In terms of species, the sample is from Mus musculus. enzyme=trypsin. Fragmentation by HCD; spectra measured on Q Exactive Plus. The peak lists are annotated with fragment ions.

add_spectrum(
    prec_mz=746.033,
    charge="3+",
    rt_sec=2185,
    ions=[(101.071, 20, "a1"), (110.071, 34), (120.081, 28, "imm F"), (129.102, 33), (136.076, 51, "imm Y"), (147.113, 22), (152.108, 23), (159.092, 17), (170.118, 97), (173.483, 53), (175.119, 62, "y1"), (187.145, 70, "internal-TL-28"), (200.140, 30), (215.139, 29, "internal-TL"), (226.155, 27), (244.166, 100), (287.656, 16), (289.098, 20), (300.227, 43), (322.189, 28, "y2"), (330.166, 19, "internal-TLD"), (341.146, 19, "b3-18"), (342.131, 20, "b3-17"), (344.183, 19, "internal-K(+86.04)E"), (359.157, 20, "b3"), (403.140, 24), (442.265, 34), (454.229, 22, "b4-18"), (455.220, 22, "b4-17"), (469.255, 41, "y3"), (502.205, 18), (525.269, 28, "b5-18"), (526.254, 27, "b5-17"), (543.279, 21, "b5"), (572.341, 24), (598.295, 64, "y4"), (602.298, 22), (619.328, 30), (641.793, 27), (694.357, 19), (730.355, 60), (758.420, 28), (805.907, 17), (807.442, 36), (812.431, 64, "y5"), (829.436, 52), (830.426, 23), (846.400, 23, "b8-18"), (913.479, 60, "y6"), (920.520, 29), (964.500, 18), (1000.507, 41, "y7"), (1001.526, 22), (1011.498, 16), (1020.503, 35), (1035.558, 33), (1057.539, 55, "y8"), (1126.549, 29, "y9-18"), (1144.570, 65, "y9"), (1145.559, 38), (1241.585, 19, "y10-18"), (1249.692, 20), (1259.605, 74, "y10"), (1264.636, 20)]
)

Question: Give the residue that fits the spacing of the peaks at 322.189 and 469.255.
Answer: Measured gap 147.066 versus residue mass 147.068: a match to phenylalanine (F).

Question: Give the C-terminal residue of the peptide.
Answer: R, arginine.

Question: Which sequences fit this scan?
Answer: QTEIAYGTLDSGSTK(+86.04)EFFR - 90%

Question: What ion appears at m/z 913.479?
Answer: Peak m/z 913.479 -> y6: the last 6 residues (TKEFFR), charge 1+.